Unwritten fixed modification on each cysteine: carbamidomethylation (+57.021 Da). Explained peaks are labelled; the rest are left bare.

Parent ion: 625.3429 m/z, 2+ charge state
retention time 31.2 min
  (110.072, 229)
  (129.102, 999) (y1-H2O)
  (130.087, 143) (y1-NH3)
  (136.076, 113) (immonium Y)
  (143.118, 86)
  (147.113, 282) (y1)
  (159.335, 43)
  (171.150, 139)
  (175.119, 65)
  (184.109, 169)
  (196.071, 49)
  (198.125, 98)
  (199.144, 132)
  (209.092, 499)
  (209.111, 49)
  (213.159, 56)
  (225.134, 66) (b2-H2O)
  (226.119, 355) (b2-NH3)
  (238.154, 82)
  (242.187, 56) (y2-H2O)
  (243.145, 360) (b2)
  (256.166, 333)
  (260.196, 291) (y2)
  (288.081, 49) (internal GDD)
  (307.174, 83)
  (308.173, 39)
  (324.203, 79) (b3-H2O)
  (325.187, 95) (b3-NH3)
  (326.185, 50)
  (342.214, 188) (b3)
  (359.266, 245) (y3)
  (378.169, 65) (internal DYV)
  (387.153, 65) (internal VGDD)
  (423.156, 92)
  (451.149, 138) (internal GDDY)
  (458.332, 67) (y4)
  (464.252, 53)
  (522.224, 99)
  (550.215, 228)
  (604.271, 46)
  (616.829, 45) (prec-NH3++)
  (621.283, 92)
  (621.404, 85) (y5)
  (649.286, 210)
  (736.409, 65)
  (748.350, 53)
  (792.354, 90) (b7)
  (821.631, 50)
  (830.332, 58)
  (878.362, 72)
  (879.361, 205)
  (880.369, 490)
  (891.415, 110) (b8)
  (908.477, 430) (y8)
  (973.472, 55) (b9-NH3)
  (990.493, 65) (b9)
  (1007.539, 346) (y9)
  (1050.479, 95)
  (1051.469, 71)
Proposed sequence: NKVGDDYVVLK (prob. 99%)
Modified residues: none
Chemical formula: C56H92N14O18
Calculated monoisotopic mass: 1248.6714 Da
Share of listed intensity explained: 54%
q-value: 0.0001
Measured neutral mass: 1248.671 Da

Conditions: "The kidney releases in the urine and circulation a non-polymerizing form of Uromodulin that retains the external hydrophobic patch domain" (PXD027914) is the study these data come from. Taxon: Homo sapiens. Sample conditions: material: urine; method: Orbitrap Exploris 480, FAIMS 3 compensation voltages, 180 min gradient. Enzyme: trypsin. Ions fragmented via HCD.